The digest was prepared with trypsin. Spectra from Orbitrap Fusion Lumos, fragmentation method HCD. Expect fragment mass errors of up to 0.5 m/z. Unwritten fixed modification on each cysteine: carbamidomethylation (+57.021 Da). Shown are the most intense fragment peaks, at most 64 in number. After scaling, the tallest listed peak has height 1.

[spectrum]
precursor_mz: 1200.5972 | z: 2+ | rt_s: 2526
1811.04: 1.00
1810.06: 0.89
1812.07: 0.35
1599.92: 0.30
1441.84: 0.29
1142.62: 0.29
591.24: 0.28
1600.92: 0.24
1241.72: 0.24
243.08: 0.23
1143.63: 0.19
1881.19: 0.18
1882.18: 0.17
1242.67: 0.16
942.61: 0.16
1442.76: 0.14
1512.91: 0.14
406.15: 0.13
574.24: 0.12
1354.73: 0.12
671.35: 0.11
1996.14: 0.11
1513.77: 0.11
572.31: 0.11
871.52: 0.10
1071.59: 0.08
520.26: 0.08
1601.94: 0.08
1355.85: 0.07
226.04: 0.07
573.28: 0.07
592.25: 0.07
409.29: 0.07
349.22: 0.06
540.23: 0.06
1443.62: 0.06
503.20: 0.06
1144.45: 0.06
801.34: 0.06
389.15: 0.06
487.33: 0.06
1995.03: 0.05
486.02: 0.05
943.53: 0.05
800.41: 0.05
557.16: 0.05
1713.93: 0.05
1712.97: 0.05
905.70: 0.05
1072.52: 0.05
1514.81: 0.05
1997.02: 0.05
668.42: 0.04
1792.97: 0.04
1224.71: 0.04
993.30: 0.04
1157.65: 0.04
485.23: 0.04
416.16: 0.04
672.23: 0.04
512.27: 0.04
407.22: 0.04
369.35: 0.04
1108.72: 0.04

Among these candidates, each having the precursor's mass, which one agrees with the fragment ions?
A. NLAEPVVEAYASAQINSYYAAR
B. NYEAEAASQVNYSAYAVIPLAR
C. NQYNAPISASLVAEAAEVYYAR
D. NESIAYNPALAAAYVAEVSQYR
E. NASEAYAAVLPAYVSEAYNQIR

Answer: C, NQYNAPISASLVAEAAEVYYAR. b and y ion matches: 3 for A, 3 for B, 23 for C, 3 for D and 3 for E.

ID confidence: very high, 99%
What each peak is: b2-17 226.04, b2 243.08, b3-17 389.15, b3 406.15, b3 M+1 407.22, y3 409.29, b4-17 503.20, b4 520.26, y4 572.31, b5-17 574.24, b5 591.24, b5 M+1 592.25, y5 or b6-17 671.35, y6 800.41, b7 801.34, y7 or b8-17 871.52, y17^2 905.70, y8 or b9-17 942.61, y9 1071.59, y9 M+1 1072.52, y10 1142.62, y10 M+1 1143.63, y11-17 1224.71, y11 1241.72, y11 M+1 1242.67, y12 1354.73, y12 M+1 1355.85, y13 1441.84, y13 M+1 1442.76, y14 1512.91, y14 M+1 1513.77, y15 1599.92, y17-17 1792.97, y17 1810.06, y17 M+1 1811.04, y18 1881.19, y18 M+1 1882.18, y19 1995.03